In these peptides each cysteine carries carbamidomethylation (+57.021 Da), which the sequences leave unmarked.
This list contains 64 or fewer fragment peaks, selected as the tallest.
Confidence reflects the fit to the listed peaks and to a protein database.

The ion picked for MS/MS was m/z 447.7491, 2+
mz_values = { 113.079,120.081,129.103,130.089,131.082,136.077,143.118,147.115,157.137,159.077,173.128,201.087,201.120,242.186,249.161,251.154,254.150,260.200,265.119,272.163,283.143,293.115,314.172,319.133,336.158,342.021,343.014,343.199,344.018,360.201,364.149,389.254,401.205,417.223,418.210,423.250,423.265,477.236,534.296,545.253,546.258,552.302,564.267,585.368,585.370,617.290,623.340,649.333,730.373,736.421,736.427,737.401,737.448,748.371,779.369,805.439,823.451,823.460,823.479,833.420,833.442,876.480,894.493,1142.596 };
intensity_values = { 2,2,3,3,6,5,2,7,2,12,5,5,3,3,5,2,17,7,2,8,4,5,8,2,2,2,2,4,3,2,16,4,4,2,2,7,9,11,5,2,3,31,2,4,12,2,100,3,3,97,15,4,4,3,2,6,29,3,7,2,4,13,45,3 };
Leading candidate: ASLAEYIK (confident)
Formula: C41H67N9O13 | Calculated mass: 893.4858 Da | Cleavages seen: 7 of 7 | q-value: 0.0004 | Order not fixed by the main ion series: none
Annotated peaks: 129.103 (y1-H2O) | 130.089 (y1-NH3) | 131.082 (a2) | 136.077 (Imm-Y) | 147.115 (y1) | 159.077 (b2) | 201.087 (int AE) | 242.186 (y2-H2O) | 254.150 (b3-H2O) | 260.200 (y2) | 265.119 (int EY-CO) | 272.163 (b3) | 293.115 (int EY) | 314.172 (int LAE) | 343.199 (b4) | 360.201 (y6-NH3²⁺) | 364.149 (int AEY) | 401.205 (int SLAE) | 423.265 (y3) | 477.236 (int LAEY) | 534.296 (y4-H2O) | 552.302 (y4) | 617.290 (b6-H2O) | 623.340 (y5) | 730.373 (b7-H2O) | 736.427 (y6) | 805.439 (y7-H2O) | 823.460 (y7) | 894.493 (parent)

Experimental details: The specimen is from Taenia hydatigena. Protease used: trypsin. Data acquired on TripleTOF 5600.